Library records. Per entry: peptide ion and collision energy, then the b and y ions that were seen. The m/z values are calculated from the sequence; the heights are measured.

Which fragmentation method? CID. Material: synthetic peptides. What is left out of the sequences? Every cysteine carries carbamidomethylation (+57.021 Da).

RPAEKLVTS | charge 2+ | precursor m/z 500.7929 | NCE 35
207.10 375 y2
254.16 109 b2
306.17 47 y3
325.20 78 b3
348.21 125 b6 2+
397.75 874 b7 2+
419.25 62 y4
422.74 31 y8 2+
448.27 609 b8 2+
454.24 359 b4
547.34 47 y5
582.34 359 b5
676.39 16 y6
695.42 453 b6
747.42 47 y7
794.49 999 b7
844.48 94 y8

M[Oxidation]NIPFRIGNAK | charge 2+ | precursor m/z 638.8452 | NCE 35
218.15 20 y2
262.09 160 b2
329.70 30 y6 2+
332.19 20 y3
375.17 390 b3
389.21 40 y4
451.76 110 y8 2+
473.25 20 b8 2+
502.30 40 y5
508.31 60 y9 2+
530.27 30 b9 2+
565.33 20 y10 2+
565.79 50 b10 2+
619.29 20 b5
658.40 60 y6
775.39 60 b6
805.47 20 y7
888.48 50 b7
902.52 999 y8
945.50 30 b8
1015.60 50 y9
1059.54 50 b9
1129.65 20 y10
1130.58 90 b10

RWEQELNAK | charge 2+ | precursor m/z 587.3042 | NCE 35
218.15 210 y2
287.66 30 y5 2+
300.65 10 b4 2+
332.19 180 y3
343.19 90 b2
365.17 40 b5 2+
421.71 40 b6 2+
445.28 410 y4
472.23 320 b3
478.73 40 b7 2+
514.25 330 b8 2+
574.32 60 y5
600.29 220 b4
702.38 140 y6
729.33 999 b5
831.42 50 y7
842.42 699 b6
956.46 619 b7
1017.50 110 y8
1027.50 629 b8

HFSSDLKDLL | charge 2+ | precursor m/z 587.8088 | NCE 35
245.19 40 y2
285.13 310 b2
287.62 10 b5 2+
360.21 10 y3
372.17 30 b3
408.21 10 b7 2+
445.75 20 y8 2+
459.20 20 b4
465.72 450 b8 2+
488.31 60 y4
522.26 999 b9 2+
574.23 240 b5
601.39 130 y5
687.31 190 b6
716.42 10 y6
803.45 40 y7
815.40 140 b7
890.48 340 y8
930.43 60 b8
1037.55 100 y9
1043.52 10 b9

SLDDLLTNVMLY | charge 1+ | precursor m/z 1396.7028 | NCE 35
525.27 10 y4
544.26 10 b5
639.32 80 y5
657.35 50 b6
740.36 100 y6
758.39 40 b7
853.45 40 y7
872.44 60 b8
966.53 20 y8
971.50 819 b9
1081.56 10 y9
1102.54 430 b10
1215.63 999 b11